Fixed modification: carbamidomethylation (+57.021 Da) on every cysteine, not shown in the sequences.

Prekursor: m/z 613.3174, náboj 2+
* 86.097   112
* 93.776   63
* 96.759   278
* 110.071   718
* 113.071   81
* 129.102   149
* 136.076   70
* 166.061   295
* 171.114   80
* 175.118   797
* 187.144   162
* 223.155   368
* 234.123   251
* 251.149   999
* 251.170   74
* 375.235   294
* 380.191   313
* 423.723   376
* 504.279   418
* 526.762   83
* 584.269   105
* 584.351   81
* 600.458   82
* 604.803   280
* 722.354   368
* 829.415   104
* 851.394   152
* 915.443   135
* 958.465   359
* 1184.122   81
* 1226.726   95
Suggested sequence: LHEARDELSR
Estimated probability: 99%
Molecular formula: C50H84N18O18
Precursor error: -0.7 ppm
Intensity explained: 72%
Cleavages seen: 5 of 9
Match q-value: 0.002
Measured neutral mass: 1224.620 Da
Marked peaks: 86.097 imm L/I; 110.071 imm H; 175.118 y1; 223.155 a2; 251.149 b2; 375.235 y3; 380.191 b3; 423.723 y7^2; 504.279 y4; 604.803 precursor-NH3^2; 722.354 b6; 829.415 y7-NH3; 851.394 b7; 958.465 y8-NH3

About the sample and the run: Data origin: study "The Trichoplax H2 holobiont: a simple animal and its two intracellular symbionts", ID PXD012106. The analysed material came from Trichoplax sp. H2. Sample details: material: whole animals. Enzyme: trypsin. Fragment spectra were generated by HCD and measured on Q Exactive.